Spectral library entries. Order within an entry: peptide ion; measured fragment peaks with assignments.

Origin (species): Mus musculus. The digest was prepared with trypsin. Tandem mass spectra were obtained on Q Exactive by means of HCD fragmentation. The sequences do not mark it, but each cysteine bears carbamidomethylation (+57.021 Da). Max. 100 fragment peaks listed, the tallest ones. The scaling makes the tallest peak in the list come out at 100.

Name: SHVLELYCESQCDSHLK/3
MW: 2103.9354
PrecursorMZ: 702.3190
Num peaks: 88
147.113 15 y1
152.082 4
166.061 3
167.093 4
171.075 4
171.112 3
175.119 10
181.061 6
181.097 5
185.129 3
188.027 3
195.088 7
197.103 8 a2
199.071 8 int(ES-H2O)
201.123 4
204.088 3
207.088 5 b2-H2O
207.111 3
208.071 8
213.160 7 int(VL)
215.138 9 int(LE-CO)
216.098 9 int(SQ)
217.081 7 int(ES)
225.098 100 b2
225.121 7 int(LE-H2O)
230.113 4
243.133 11 int(LE)
245.076 17
249.160 5 int(LY-CO)
251.150 8 int(HL)
260.196 14 y2
262.086 5 int(CE-CO)
277.154 4 int(LY)
288.201 4
290.081 14 int(CE)
293.156 4
324.104 4
324.167 53 b3
338.710 4
342.202 10 int(VLE)
345.178 5
356.219 5 int(LEL)
358.161 5
397.255 9 y3
398.165 4
421.723 7 b7++
435.692 5 y7-NH3++
436.189 6
437.250 18 b4
456.231 5
484.289 16 y4
487.721 6 y8++
488.225 8
526.278 17
543.238 10 y9-H2O++
561.310 5
566.294 45 b5
585.249 4
599.315 13 y5
600.311 5
632.254 12 y10++
661.369 5 b6-H2O
676.418 5
679.376 63 b6
713.787 9 y11++
759.344 35 y6
790.381 5
834.855 5 y13++
842.437 32 b7
858.464 7
859.471 7
870.382 8 y7-NH3
887.412 15 y7
891.407 5
911.457 6
940.927 11 y15++
974.431 40 y8
975.446 17
1002.472 9 b8
1016.608 6
1051.557 8
1085.449 8
1087.481 6
1103.474 29 y9
1117.400 5
1246.478 6 y10-NH3
1263.499 23 y10
1426.569 9 y11
Chance of being right: 99%

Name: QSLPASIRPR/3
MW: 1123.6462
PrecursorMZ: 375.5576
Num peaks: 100
83.061 3
84.045 14 immonium Q-NH3
84.081 16
86.092 2
86.097 100 immonium L/I
87.056 3
88.040 4
92.166 3
101.071 8 a1
102.055 6
104.053 2
110.071 9
112.087 4 immonium R-NH3
115.087 2
116.071 2
120.081 16
128.095 3
129.102 14
130.065 3
130.086 7
132.080 2
136.076 8
141.066 3 int(AS-H2O)
141.102 7 int(PA-CO)
143.118 3
147.112 14
153.066 2
155.118 2
157.097 2
157.134 4
158.092 2 y1-NH3
159.076 13 int(AS)
159.092 5
159.113 3
169.097 4 int(PA)
170.060 4
170.092 4
171.076 4
171.112 2
173.129 6 int(SL-CO)
174.055 3
175.119 15 y1
180.076 2
183.112 2 int(SL-H2O)
183.149 2
185.129 3
185.165 4
187.071 7
187.108 2
188.103 2 a2
198.087 6 b2-H2O
199.180 3
200.139 4
201.122 5 int(SL)
203.085 2
203.103 4
215.139 3
216.098 2 b2
218.150 3
231.096 3
233.164 3
252.109 2
252.996 2
260.196 2
266.165 22 y7+++
272.171 5 y2
282.168 3
293.160 2
303.176 3
311.170 3 b3-H2O
314.698 3 y5++
325.163 5
331.234 6
350.216 12 y6++
363.549 4
366.192 4
369.552 39 parent-H2O+++
390.232 4 y7-NH3++
398.742 67 y7++
409.218 3
428.282 2
450.246 13
455.285 8 y8++
489.281 2
490.291 2 y9-NH3++
498.801 4 y9++
522.306 6
552.265 2
559.320 3
561.325 2
562.324 4
563.327 10
611.361 2 y5-NH3
628.389 2 y5
649.317 2
650.342 2
651.357 2
675.402 2
682.392 2 y6-NH3
699.426 2 y6
Chance of being right: 99%

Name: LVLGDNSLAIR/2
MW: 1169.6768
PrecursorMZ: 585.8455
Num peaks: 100
84.045 5
84.081 4
86.097 100 immonium L/I
88.040 3 immonium D
91.054 2
92.165 4
93.941 3
101.071 4
102.055 5
106.501 2
106.507 3
106.618 2
110.072 10
115.087 2
116.071 2
120.081 16
129.102 4
130.065 2
133.043 2
136.076 29
143.118 5 int(LG-CO)
147.113 3
156.077 7
157.133 7 int(LA-CO)
158.092 2 y1-NH3
159.092 19
171.113 7 int(LG)
175.087 2
175.120 16 y1
183.149 3
185.092 2
185.130 2 int(LA)
185.165 100 a2
187.087 2
199.180 2
201.124 2 int(SL)
211.145 2
213.160 64 b2
215.139 2
226.155 2
230.113 2
234.124 4
235.118 6
240.134 2
244.129 3
253.130 17
258.125 2
262.151 2
265.119 2
272.178 6
281.225 2
286.140 3 int(LGD)
288.204 4 y2
293.113 2
300.178 2
326.243 2 b3
332.693 2
337.687 2
346.690 3
351.674 2
357.193 10
359.242 7 y3
389.248 2
442.194 3
471.263 2 y9-NH3++
472.325 4 y4
479.772 8 y9++
490.262 4
525.279 2
529.304 2 y10++
555.271 2
559.365 6 y5
574.314 2
577.307 3
595.318 3 b6-NH3
597.353 2
599.355 4
646.351 2
657.337 2
668.383 3
673.398 12 y6
702.342 26
751.417 1
770.896 2
787.420 2
788.430 10 y7
789.422 3
805.461 3
815.424 3
828.429 2 y8-NH3
845.449 48 y8
847.437 2
871.433 2
912.501 2
918.468 2
941.503 2 y9-NH3
958.533 63 y9
1019.515 4
1057.600 2 y10
1058.590 2
Chance of being right: 99%

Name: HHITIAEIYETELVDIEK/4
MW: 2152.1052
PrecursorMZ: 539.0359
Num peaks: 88
167.081 7
171.113 7
173.128 6
175.119 8
183.440 6
185.165 14
187.144 10 int(IT-CO)
195.076 9
197.129 7 int(IT-H2O)
199.181 9
201.087 16 int(AE)
201.124 20 int(DI-CO)
203.103 14 int(ET-CO)
213.087 18 int(ET-H2O)
214.155 6
215.102 9 int(VD)
215.140 19 int(IT)
229.117 12 int(DI)
231.097 27 int(ET)
235.907 7
236.126 10 b4-H2O++
240.132 8
243.133 17 int(EI)
245.132 19 b4++
249.159 10
258.144 14 y2-H2O
265.119 11 int(YE-CO)
275.125 45 b2
276.155 22 y2
286.891 7
291.032 8
293.113 25 int(YE)
294.148 11
299.059 8
301.061 10
314.172 11 int(IAE)
314.668 7
328.187 27 b6-H2O++
329.467 8
337.192 12 b6++
344.181 9 int(TEL)
357.178 12
367.218 8
370.198 16 b3-H2O
376.151 20
383.215 8
388.213 15 b3
389.240 19 y3
401.714 51 b7++
405.088 8
410.166 9
414.601 7
415.694 7
418.033 9
434.570 7
458.254 28 b8++
471.245 26 b4-H2O
488.260 8
489.258 22 b4
499.217 10
504.270 52 y4
508.912 9
522.257 12
526.759 16
573.311 10
584.327 12 b5-H2O
593.295 34
602.344 18 b5
603.337 71 y5
608.834 37
642.369 12
658.356 14
658.870 10
669.893 10
673.374 19 b6
706.380 35
710.346 10 b12-H2O++
716.417 56 y6
742.368 26
802.422 100 b7
813.407 43
823.401 13
845.459 27 y7
897.487 12 b8-H2O
912.470 12
915.503 55 b8
946.510 25 y8
1057.541 14 y9-H2O
Chance of being right: 99%

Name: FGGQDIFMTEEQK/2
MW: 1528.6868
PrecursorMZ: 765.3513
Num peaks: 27
110.071 47
120.081 100 immonium F
129.102 34 y1-H2O
139.284 14
144.286 15
145.816 15
147.113 29 y1
151.754 15
175.119 34
205.097 22 b2
247.665 18
275.170 26 y2
279.146 26
364.159 26
397.252 17
500.258 15
505.204 25 b5
521.515 18
614.813 41
634.303 26 y5
836.137 17
880.137 17
912.410 63 y7
1140.507 32 y9
1165.548 25
1205.501 19
1284.876 19
Chance of being right: 99%